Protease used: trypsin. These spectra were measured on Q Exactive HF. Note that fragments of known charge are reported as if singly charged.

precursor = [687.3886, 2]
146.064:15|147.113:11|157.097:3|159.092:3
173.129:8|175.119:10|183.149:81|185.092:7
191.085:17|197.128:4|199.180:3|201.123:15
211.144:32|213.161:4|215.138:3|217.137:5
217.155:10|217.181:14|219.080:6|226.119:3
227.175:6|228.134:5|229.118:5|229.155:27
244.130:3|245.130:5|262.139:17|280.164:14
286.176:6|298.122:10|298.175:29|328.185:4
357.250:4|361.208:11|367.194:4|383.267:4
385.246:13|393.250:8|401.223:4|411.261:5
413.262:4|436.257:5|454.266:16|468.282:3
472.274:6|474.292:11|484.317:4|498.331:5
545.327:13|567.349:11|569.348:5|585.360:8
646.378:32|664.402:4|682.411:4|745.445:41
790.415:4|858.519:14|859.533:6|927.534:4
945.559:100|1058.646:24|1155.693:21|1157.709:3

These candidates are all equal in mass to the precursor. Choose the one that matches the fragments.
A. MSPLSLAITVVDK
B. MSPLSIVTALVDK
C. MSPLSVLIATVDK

Choice B (MSPLSIVTALVDK). Per candidate, the matched b and y ions number 9 for A, 11 for B and 9 for C.

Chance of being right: 99%
Assignments: y1 147.113; internal SP-CO 157.097; internal LS-CO 173.129; internal PL-CO 183.149; internal SP 185.092; a2 191.085; internal LS 201.123; internal PL 211.144; internal IV 213.161; b2 219.080; y2-H2O 244.130; y2 262.139; internal SPL-H2O 280.164; internal TAL 286.176; b3-H2O 298.122; internal SPL 298.175; internal LVD 328.185; y3 361.208; internal IVTA 385.246; internal PLSI 411.261; y4 474.292; y5 545.327; y11-H2O++ 569.348; y6 646.378; y7 745.445; y9 945.559; y10 1058.646; y11 1155.693